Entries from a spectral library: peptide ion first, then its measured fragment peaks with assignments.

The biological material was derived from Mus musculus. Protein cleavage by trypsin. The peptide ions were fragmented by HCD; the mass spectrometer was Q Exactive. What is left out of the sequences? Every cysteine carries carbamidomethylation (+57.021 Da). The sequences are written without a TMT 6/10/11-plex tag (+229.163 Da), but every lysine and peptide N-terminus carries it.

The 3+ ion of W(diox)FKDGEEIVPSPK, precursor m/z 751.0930
110.072	100	?
157.097	36	int. PS-CO
167.082	20	int. PS-H2O
173.150	39	?
176.160	41	?
183.150	21	?
185.093	45	int. PS
188.160	45	?
230.171	499	whole tag
237.168	66	y2++
247.197	169	?
248.181	70	?
315.204	23	?
315.260	23	?
316.202	22	?
318.212	57	?
343.254	17	?
376.276	271	y1
386.262	17	?
400.273	18	?
420.245	21	a1
448.241	69	b1
464.793	119	?
472.326	51	?
473.329	999	y2
477.326	20	?
485.301	22	?
498.309	19	?
534.301	411	b4++
542.351	42	y3-H2O
560.364	86	y3
562.813	17	b5++
570.347	45	?
613.335	127	?
626.831	19	?
627.332	312	b6++
627.376	42	?
639.405	52	y4-H2O
643.437	25	?
657.414	526	y4
671.393	39	?
677.857	225	?
678.359	244	?
691.352	57	?
691.854	730	b7++
731.099	70	?
734.399	126	?
742.432	21	?
747.897	24	?
748.397	194	b8++
756.480	72	y5
797.931	68	b9++
910.466	52	?
912.475	24	?
938.557	18	?
1019.087	22	?
1049.082	20	?
1227.579	40	?
1382.697	25	b7
1383.700	41	b7 isotope
1438.723	21	?
1495.787	20	b8
2162.131	18	?
2213.356	17	?
Assignment confidence: fairly high

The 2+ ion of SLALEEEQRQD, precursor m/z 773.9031
100.113	84	?
101.116	170	?
102.056	75	E immonium
110.072	595	?
112.087	75	R-NH3 immonium
156.077	786	?
157.097	64	?
157.109	57	?
167.082	91	?
175.119	70	?
176.160	93	?
188.160	128	?
224.103	84	?
230.066	134	?
230.171	999	whole tag
237.135	114	?
240.098	57	?
241.082	55	?
244.093	81	y2-H2O
245.077	57	y2-NH3
251.114	68	?
255.145	103	?
268.141	75	?
289.207	114	a1
317.203	365	b1
329.134	87	?
331.218	99	?
359.213	188	?
367.270	71	?
376.276	332	?
401.179	97	y3-NH3
402.292	109	a2
430.287	230	b2
446.245	79	?
463.308	248	?
473.328	54	a3
501.325	323	b3
546.264	176	y4
575.289	271	?
614.408	218	b4
643.351	148	b9++
658.427	55	?
659.430	754	?
674.354	82	?
675.306	57	y5
693.384	79	?
707.380	62	b10++
716.887	65	?
737.341	124	?
743.450	212	b5
765.391	59	precursor-NH3++
804.349	102	y6
866.388	91	?
872.493	175	b6
890.431	486	?
933.395	69	y7
937.422	70	?
938.424	112	?
994.443	110	?
1001.534	123	b7
1230.599	62	y10
1372.651	62	?
1389.659	190	?
1392.728	102	?
Assignment confidence: high

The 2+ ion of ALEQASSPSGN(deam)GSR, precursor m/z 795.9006
110.072	167	?
115.087	48	?
136.076	47	?
139.087	28	?
144.102	41	?
158.093	146	y1-NH3
158.118	754	?
170.118	29	?
172.133	32	?
173.150	33	?
175.119	333	y1
184.133	96	?
186.076	107	?
188.128	307	?
188.160	37	?
190.071	31	?
200.128	80	?
202.144	97	?
218.139	36	?
230.139	39	?
230.170	551	whole tag
244.155	106	?
254.125	50	?
273.212	222	a1
284.136	48	?
301.162	50	y3-H2O
301.207	483	b1
319.173	999	y3
319.190	45	?
333.202	31	?
336.200	31	?
357.142	92	int. PSGN(deam)
373.197	87	?
375.250	112	?
377.192	170	?
386.297	86	a2
414.292	262	b2
473.179	32	?
515.339	49	a3
543.335	261	b3
643.399	47	a4
658.276	35	y7-NH3
671.391	264	b4
675.305	110	y7
742.429	155	b5
762.340	29	y8
787.904	33	?
801.460	30	?
829.463	82	b6
849.370	88	y9
870.486	31	?
898.483	121	b7-H2O
916.495	93	b7
920.405	43	y10
935.500	31	?
1048.470	31	y11
1083.579	32	?
1128.784	29	?
1177.510	35	y12
1272.623	83	b11
1290.593	40	y13
1361.615	37	?
1433.659	105	?
1492.056	29	?
Assignment confidence: high